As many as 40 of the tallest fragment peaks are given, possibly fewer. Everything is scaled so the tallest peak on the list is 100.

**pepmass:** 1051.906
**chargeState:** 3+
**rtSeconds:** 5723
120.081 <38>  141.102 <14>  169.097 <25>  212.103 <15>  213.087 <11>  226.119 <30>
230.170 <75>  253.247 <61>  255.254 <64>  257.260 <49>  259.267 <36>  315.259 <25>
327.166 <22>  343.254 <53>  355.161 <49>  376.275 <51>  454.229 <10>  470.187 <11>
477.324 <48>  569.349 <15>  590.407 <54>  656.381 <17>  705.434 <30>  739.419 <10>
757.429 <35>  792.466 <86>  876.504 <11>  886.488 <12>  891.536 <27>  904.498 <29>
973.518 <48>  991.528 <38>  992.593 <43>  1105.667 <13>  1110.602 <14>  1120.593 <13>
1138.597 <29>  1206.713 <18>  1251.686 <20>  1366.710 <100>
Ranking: {"[TMT6plex]-LPESTFSFLDPAGEVQTITVSDLTK[TMT6plex]": 0.99}
Mods: a TMT 6/10/11-plex tag on the N-terminus and a TMT 6/10/11-plex tag on K25; Share of listed intensity explained: 78%; Cleavages seen: 17 of 24; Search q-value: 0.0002; Taxon: Pisum sativum; Precursor neutral mass: 3152.696 Da; Residues the ladder does not order: P2-E3, P11-Q16, I18-T19
Peak annotations: Imm-F (120.081), internal PA-CO (141.102), internal PA (169.097), internal DP (213.087), internal PAG (226.119), tag ion (230.170), a1 (315.259), b1 (343.254), internal PAGE (355.161), y1 (376.275), internal PAGEV (454.229), y2 (477.324), b3 (569.349), y3 (590.407), b4 (656.381), y4 (705.434), b5-H2O (739.419), b5 (757.429), y5 (792.466), a6 (876.504), b6-H2O (886.488), y6 (891.536), b6 (904.498), b7-H2O (973.518), b7 (991.528), y8 (1105.667), a8 (1110.602), b8-H2O (1120.593), b8 (1138.597), y9 (1206.713), b9 (1251.686), b10 (1366.710)

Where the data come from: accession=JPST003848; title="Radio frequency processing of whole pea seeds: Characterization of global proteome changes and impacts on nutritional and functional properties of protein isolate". Source species: Lathyrus oleraceus subsp. oleraceus. The sample: material: seed protein isolate. Protease for the digest: trypsin. Measured on Q Exactive.